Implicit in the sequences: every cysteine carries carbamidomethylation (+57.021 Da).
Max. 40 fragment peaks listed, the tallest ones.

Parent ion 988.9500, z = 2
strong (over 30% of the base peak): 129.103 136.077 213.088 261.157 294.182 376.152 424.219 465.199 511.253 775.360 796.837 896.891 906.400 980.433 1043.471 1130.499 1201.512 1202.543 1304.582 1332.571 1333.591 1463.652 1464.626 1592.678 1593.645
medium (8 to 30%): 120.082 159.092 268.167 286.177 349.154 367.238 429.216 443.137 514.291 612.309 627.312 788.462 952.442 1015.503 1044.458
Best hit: LATVEMMASHMYTSYNK
ID confidence: confident
Close rivals: none in contention
Modified residues: none
Elemental formula: C85H133N21O27S3
Monoisotopic mass: 1975.8842 Da
Mass error: +0.6 ppm
Intensity explained: 61%
Bonds covered: 14 of 16
Source protein: Autophagy-related protein 2 homolog B (ATG2B, Q96BY7)
Neutral mass: 1975.885 Da
Ions assigned:
129.10 → y1-H2O
136.08 → Y immonium
261.16 → y2
268.17 → b3-H2O
286.18 → b3
367.24 → b4-H2O
424.22 → y3
511.25 → y4
514.29 → b5
612.31 → y5
627.31 → b6-H2O
775.36 → y6
796.84 → y13^2
896.89 → y15^2
906.40 → y7
980.43 → p-NH3^2
1043.47 → y8
1130.50 → y9
1201.51 → y10
1202.54 → b11
1332.57 → y11
1592.68 → y13

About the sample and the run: Organism(s): Homo sapiens. Digestion was done with trypsin. The method of fragmentation was HCD.